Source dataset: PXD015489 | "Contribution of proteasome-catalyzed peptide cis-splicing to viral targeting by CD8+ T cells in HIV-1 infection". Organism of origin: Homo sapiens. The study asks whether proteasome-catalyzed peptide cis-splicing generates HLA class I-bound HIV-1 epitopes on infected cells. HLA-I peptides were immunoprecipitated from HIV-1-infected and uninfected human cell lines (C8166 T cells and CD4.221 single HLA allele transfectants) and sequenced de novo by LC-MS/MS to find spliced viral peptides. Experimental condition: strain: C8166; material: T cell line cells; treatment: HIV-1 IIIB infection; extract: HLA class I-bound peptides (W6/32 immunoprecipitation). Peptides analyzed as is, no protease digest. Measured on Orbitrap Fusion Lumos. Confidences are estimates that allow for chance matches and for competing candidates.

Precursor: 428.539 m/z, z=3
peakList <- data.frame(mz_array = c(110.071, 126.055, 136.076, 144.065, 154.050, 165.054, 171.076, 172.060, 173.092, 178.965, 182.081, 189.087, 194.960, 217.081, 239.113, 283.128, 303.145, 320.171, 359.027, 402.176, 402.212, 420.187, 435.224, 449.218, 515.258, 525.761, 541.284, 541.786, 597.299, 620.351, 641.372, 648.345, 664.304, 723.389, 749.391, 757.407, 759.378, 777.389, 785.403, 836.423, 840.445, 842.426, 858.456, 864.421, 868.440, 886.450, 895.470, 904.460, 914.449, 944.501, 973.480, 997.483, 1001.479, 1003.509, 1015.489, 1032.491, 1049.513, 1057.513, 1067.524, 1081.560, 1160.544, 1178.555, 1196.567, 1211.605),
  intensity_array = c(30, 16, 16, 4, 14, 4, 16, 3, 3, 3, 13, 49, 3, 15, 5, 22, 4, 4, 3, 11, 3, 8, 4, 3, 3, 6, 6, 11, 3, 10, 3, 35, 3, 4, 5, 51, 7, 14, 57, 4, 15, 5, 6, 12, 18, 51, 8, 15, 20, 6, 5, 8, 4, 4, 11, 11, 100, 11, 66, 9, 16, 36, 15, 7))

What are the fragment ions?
{"182.08": "y1", "283.13": "y2", "420.19": "y3", "904.46": "y7", "1067.52": "y8", "1196.57": "y9", "217.08": "b2", "664.30": "b5", "864.42": "b7", "1001.48": "b8", "402.18": "y3-H2O", "515.26": "y4-H2O", "886.45": "y7-H2O", "1049.51": "y8-H2O", "1178.56": "y9-H2O", "189.09": "a2", "836.42": "a7", "973.48": "a8", "239.11": "int(HT)", "320.17": "int(YR)", "110.07": "H immonium", "136.08": "Y immonium"}

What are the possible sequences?
SEYRQSLHTY, 0.99

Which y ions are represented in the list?
y1, y2, y3, y7, y8 and y9.

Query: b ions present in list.
b2, b5, b7 and b8.

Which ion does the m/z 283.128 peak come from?
The annotation at m/z 283.128 is y2, which stands for the last 2 residues (TY), charge 1+.